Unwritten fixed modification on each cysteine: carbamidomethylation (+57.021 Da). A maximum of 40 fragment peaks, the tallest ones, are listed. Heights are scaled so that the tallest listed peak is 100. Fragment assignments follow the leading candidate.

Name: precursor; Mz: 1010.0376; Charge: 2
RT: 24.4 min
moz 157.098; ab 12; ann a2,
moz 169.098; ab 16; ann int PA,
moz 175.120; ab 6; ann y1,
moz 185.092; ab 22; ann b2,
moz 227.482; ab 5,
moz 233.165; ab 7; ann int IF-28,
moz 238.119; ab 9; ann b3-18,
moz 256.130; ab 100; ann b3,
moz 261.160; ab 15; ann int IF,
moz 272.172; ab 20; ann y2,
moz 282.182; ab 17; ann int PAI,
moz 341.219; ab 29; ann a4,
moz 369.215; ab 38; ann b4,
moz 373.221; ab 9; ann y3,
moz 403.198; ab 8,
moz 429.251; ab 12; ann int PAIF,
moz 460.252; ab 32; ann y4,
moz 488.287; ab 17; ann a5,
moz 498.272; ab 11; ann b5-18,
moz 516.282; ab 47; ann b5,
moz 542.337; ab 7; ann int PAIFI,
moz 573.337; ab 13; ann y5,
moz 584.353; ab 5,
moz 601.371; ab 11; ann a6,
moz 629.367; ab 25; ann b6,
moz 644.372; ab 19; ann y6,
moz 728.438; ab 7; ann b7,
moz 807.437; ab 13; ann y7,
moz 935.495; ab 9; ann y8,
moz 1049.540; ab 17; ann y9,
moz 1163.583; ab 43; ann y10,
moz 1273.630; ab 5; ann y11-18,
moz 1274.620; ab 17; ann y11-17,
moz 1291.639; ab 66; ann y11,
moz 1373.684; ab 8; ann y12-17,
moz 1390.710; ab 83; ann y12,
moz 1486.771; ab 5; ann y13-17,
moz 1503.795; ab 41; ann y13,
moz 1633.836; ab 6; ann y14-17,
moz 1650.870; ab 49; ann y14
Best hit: SPAIFIVQNNQYAISTPR (very high)
Molecular formula: C91H143N25O27 | Error: +1.1 ppm | Bond coverage: 16 of 17 | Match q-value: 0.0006 | Stretches of unproven order: S1-P2

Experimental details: Protease for the digest: trypsin. The spectra come from Q Exactive HF, and fragmentation was by HCD.